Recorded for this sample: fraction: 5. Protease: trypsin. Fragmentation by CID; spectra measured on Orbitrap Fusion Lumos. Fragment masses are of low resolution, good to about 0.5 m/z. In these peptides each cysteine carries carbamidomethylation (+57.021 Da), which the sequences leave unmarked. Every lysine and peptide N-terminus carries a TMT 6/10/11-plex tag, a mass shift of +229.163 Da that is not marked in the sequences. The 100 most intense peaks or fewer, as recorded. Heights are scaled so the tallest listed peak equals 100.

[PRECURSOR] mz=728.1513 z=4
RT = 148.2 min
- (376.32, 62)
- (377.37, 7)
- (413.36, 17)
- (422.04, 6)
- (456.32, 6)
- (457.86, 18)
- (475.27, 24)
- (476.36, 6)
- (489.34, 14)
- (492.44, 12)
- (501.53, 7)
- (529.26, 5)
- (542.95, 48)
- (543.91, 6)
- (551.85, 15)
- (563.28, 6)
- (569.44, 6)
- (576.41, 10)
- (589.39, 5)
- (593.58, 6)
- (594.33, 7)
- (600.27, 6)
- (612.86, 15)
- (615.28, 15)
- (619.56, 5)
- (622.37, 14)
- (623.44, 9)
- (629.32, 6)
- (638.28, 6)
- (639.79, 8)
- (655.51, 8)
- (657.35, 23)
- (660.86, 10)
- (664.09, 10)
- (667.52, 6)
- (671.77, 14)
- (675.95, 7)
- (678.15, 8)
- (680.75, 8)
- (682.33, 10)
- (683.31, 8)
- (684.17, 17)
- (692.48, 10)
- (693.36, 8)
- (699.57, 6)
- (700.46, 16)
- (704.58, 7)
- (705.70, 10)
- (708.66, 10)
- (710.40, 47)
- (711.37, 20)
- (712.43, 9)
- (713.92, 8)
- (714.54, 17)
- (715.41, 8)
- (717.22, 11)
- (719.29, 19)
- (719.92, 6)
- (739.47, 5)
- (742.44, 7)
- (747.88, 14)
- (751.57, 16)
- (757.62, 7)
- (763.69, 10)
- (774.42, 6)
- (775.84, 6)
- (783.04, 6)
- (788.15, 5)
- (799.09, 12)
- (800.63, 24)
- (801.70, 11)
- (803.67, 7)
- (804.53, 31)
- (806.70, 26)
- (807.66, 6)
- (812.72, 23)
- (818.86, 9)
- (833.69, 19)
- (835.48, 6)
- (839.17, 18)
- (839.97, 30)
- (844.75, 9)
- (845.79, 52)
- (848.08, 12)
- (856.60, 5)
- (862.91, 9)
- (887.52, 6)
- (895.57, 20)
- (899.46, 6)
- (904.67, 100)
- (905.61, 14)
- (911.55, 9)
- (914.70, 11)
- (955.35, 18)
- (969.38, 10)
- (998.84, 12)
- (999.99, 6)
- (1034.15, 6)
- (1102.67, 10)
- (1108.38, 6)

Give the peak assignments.
y1 +K (376.32) | y2 +V (475.27) | y3 +F (622.37) | y4 +E (751.57) | y5 +C (911.55) | y13++ (904.67) | y14++ +T (955.35) | y15++ +S (998.84) | y16++ +A (1034.15) | b8 (914.70) | b10 +ST (1102.67) | y1 M+1 (377.37) | y2 M+1 (476.36)

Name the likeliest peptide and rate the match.
GIASLTAASTPLNPLSFQCEFVK
ID confidence: 0.99
Not ruled out: -